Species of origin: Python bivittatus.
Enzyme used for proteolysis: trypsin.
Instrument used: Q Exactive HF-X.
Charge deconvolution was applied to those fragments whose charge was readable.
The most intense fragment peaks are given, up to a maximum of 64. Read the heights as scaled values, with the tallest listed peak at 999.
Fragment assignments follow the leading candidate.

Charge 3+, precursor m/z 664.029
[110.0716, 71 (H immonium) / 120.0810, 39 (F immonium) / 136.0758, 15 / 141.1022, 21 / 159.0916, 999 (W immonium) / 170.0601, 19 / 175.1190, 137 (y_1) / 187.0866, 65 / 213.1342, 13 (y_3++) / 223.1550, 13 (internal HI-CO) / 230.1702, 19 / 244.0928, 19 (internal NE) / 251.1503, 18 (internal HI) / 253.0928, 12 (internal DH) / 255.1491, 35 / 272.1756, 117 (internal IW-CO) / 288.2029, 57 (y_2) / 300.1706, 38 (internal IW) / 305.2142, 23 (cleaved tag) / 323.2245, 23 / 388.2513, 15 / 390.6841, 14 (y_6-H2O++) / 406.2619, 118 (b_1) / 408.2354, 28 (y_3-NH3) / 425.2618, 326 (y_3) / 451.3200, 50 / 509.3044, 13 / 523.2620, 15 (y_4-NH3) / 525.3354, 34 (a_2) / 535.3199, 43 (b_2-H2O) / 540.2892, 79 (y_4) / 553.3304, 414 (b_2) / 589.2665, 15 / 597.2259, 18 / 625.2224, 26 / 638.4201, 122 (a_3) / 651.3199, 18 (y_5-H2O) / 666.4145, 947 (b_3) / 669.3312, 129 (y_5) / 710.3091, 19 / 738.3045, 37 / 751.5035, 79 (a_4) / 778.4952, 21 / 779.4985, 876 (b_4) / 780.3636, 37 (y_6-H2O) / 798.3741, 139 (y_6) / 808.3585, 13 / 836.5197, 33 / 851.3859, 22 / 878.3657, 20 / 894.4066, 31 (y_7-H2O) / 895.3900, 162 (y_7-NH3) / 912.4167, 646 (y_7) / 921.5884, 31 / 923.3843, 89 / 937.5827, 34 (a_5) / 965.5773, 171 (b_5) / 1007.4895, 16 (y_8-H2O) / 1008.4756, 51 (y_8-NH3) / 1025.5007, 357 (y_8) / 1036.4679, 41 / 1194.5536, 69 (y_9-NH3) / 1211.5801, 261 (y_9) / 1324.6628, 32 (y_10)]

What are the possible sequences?
[TMTpro]-TFLIWINEEDHIR (prob. 0.99)

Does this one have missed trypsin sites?
The peptide contains none.

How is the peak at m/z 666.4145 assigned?
The ion b_3 accounts for m/z 666.4145: the first 3 residues (TFL), charge 1+.

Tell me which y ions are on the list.
y1, y2, y3, y4, y5, y6, y7, y8, y9 and y10.